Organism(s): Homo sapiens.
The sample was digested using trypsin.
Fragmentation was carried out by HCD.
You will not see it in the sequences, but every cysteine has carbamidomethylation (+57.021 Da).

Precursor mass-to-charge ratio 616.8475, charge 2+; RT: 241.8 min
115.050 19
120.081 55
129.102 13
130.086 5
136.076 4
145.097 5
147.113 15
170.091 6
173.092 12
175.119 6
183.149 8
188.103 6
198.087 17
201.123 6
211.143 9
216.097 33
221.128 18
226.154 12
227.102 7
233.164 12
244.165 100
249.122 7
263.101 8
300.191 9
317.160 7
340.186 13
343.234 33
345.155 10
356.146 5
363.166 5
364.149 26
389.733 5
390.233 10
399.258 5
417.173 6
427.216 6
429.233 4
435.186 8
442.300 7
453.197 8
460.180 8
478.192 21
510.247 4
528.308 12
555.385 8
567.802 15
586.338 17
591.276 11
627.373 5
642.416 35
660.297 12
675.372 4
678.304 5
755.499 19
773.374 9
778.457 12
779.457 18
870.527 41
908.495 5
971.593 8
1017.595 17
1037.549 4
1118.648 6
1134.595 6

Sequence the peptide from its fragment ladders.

Since the precursor at m/z 616.8475 has charge 2+, its neutral mass is 1231.680 Da.

y series | from C-terminus | start H2O + H+ (19.018):
y1 147.113: +128.095 = K
y2 244.165: +97.052 = P
y3 343.234: +99.069 = V
y4 442.300: +99.066 = V
y5 555.385: +113.085 = L/I
y6 642.416: +87.031 = S
y7 755.499: +113.083 = L/I
y8 870.527: +115.028 = D
y9 1017.595: +147.068 = F
y10 1118.648: +101.053 = T
Subtract the last y ion from the whole peptide (MH+): 114.04 = tentatively N, or G + G

Stepping through the b ions from the N-terminus, beginning from a proton (1.007):
b(n) 115.050: +114.043 = tentatively N, or G + G
b(n) 216.097: +101.047 = T
b(n) 363.166: +147.069 = F
b(n) 478.192: +115.026 = D
b(n) 591.276: +113.084 = L/I
b(n) 678.304: +87.028 = S

Partial sequence: [114.043 Da]TFDLSLVVPK. Leu and Ile weigh the same, so both are written L.

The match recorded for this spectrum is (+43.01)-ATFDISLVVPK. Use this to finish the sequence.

114.043: (+43.01)-A, 114.043 by calculation
Whole peptide: calculated 1231.681 Da, measured 1231.680.

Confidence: secure
Peak identities:
y(1) +K: 147.11
y(2) +P: 244.17
y(3) +V: 343.23
y(4) +V: 442.30
y(5) +L: 555.39
y(6) +S: 642.42
y(7) +I: 755.50
y(8) +D: 870.53
y(9) +F: 1017.60
y(10) +T: 1118.65
b(1) +(+43.01)-A: 115.05
b(2) +T: 216.10
b(3) +F: 363.17
b(4) +D: 478.19
b(5) +I: 591.28
b(6) +S: 678.30
y(1)-H2O: 129.10
y(1)-NH3: 130.09
y(2)-H2O: 226.15
b(2)-H2O: 198.09
b(3)-H2O: 345.16
b(4)-H2O: 460.18
b(6)-H2O: 660.30
b(7)-H2O: 773.37
a(2): 188.10
internal-IS: 201.12
internal-TF-CO: 221.13
internal-TF: 249.12
internal-FD: 263.10
internal-SLV: 300.19
internal-TFD: 364.15
internal-SLVV: 399.26
internal-DISL: 429.23
Imm-F: 120.08